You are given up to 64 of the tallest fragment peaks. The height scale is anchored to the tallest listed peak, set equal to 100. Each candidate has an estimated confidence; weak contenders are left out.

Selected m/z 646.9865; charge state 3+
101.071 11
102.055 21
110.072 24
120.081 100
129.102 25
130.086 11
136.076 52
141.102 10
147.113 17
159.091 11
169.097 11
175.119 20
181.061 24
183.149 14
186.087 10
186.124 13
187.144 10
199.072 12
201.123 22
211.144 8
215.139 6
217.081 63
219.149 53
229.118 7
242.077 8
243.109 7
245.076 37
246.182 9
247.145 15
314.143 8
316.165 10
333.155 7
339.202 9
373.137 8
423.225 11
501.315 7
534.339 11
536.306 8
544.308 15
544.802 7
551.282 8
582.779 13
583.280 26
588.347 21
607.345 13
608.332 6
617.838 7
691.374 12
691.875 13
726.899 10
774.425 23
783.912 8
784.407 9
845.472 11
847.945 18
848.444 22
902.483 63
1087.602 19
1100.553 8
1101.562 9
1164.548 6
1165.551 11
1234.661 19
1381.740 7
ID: DEGANAFFK(cam)GAWSNVLR (confidence 90%)
Mods: carbamidomethylation on K9
Formula: C87H127N25O26
Theoretical neutral mass: 1937.9384 Da
Precursor mass error: -0.4 ppm
Species: Mus musculus
Measured neutral mass: 1937.938 Da
Annotated peaks: y1 (175.119), y4 (501.315), y5 (588.347), y6 (774.425), y7 (845.472), y8 (902.483), y9 (1087.602), y9++ (544.308), y10 (1234.661), y10++ (617.838), y11 (1381.740), y11++ (691.374), y12++ (726.899), y13++ (783.912), y15++ (847.945), b2 (245.076), b4 (373.137), a2 (217.081), int AN (186.087), int GAN (243.109), int GANA (314.143), int NAF (333.155), Imm-E (102.055), Imm-F (120.081), Imm-W (159.091), y11++ isotope (691.875), y13++ isotope (784.407), y15++ isotope (848.444)

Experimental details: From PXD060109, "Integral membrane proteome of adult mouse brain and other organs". Derived from Mus musculus. Experimental condition: genotype: wild type; material: lung; extract: integral membrane fraction (carbonate-extracted); time: adult. Proteins were cut into peptides with trypsin.